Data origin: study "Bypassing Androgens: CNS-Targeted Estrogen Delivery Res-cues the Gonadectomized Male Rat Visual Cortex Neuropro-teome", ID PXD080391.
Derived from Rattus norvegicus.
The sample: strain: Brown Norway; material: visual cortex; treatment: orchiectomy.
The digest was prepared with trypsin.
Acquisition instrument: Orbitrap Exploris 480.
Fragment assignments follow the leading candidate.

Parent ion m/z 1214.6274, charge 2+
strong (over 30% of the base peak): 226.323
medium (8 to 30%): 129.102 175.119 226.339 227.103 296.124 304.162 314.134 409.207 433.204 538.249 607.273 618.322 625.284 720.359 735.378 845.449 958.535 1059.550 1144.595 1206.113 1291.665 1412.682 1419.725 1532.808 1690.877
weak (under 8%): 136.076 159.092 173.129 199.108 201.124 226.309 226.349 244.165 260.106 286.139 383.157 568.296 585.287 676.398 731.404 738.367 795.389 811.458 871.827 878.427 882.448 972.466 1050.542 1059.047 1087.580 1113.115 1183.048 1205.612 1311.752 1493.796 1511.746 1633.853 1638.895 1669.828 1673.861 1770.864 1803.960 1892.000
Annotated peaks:
  175.119 y1 +R
  304.162 y2 +E
  433.204 y3 +E
  618.322 y5 +GK
  731.404 y6 +L
  845.449 y7 +N
  958.535 y8 +L
  1087.580 y9 +E
  1144.595 y10 +G
  1291.665 y11 +F
  1419.725 y12 +Q
  1532.808 y13 +L
  1633.853 y14 +T
  1690.877 y15 +G
  1803.960 y16 +L
  1059.047 y19++ +PES
  409.207 b4
  538.249 b5 +E
  625.284 b6 +S
  738.367 b7 +L
  795.389 b8 +G
  1673.861 y15-NH3
  1050.542 y19-NH3++
  607.273 b6-H2O
  720.359 b7-H2O
  878.427 b9-H2O
  1205.612 precursor-H2O++
  1206.113 precursor-NH3++
  173.129 LS-CO internal
  199.108 PE-CO internal
  201.124 LS internal
  227.103 PE internal
  296.124 SPE-H2O internal
  314.134 SPE internal
  585.287 PESLGT internal
  1059.550 y19++ 13C
Call: (pyro)-QLSPESLGTLQFGELNLGKEER
Confidence in the match: 0.90
PTMs: cyclisation to pyroglutamate on the N-terminus; Chemical formula: C106H170N28O37; Theoretical neutral mass: 2427.2282 Da; Mass error: +5.0 ppm; Backbone bonds with an ion: 18 of 21; Stretches of unproven order: Q1-S3, G18-K19
Further peaks fit a co-eluting peptide: DGDWWTGTVGETSGVFPSNYVR [z=2] - y6 735.378, y7 882.448, y13 1412.682, y14 1511.746, y16 1669.828, y17 1770.864